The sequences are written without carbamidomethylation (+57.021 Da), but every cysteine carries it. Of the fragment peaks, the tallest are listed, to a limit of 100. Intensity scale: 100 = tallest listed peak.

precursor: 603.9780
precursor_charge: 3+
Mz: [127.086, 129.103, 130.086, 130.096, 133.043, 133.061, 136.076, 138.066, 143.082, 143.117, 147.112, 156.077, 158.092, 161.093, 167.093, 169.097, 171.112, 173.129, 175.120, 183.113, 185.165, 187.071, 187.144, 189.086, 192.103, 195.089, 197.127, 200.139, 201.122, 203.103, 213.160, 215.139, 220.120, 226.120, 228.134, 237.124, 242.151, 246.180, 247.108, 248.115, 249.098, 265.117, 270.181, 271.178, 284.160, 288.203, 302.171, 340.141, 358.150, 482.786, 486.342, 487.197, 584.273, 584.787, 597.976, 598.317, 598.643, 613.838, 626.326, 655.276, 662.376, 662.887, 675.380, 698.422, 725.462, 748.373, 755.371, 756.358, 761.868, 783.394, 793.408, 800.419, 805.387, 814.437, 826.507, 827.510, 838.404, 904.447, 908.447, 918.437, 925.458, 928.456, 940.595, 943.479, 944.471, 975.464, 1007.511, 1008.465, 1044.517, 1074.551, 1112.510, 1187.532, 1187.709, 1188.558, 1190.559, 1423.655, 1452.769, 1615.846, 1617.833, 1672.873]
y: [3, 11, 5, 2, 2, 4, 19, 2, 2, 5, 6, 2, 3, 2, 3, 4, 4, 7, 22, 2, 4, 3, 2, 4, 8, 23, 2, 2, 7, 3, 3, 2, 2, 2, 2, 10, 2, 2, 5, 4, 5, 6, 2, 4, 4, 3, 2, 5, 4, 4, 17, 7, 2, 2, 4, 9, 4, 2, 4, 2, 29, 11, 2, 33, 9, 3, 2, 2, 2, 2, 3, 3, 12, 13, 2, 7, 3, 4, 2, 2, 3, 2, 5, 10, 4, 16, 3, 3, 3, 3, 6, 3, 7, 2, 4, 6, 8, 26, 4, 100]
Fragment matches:
1672.873	y15
698.422	y6
662.376	y12 2+
1615.846	y14
195.089	b2
175.120	y1
136.076	Y immonium
486.342	y4
662.887	y12 2+ isotope
598.317	precursor-NH3 3+
1452.769	y13
487.197	b4
1112.510	b10
1423.655	b13
340.141	b3-H2O
143.117	internal-AV-CO
271.178	y2-NH3
171.112	internal-AV
358.150	b3
597.976	precursor-H2O 3+
185.165	internal-VL-CO
598.643	precursor-NH3 3+ isotope
1617.833	b15-H2O
626.326	internal-PAVSRD
169.097	internal-PA
288.203	y2
213.160	internal-VL
158.092	y1-NH3
167.093	a2
761.868	b14 2+
613.838	y11 2+
655.276	b6
Possible identities:
1. HGYEPAVSRDPDVVLR (confidence 99%)
Modified residues: none
Molecular formula: C79H124N24O25
Precursor mass error: -2.6 ppm
Matched intensity: 58%
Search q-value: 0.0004
Taxon: Enterobacter cloacae
Precursor neutral mass: 1808.912 Da
Stretches of unproven order: V7-D10, P11-D12

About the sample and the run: Species: Enterobacter cloacae. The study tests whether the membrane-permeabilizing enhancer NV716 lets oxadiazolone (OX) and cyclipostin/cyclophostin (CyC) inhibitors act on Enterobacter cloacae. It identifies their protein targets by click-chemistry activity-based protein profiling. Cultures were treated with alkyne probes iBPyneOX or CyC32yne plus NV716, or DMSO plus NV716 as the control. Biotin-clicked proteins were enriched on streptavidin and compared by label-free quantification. Recorded for this sample: strain: ATCC 23355; material: cell lysate; extract: streptavidin enrichment of click-labelled proteins. Protein cleavage by trypsin. Instrument = Q Exactive Plus. Processing: isotope clusters collapsed and converted to charge 1; other peaks left as measured.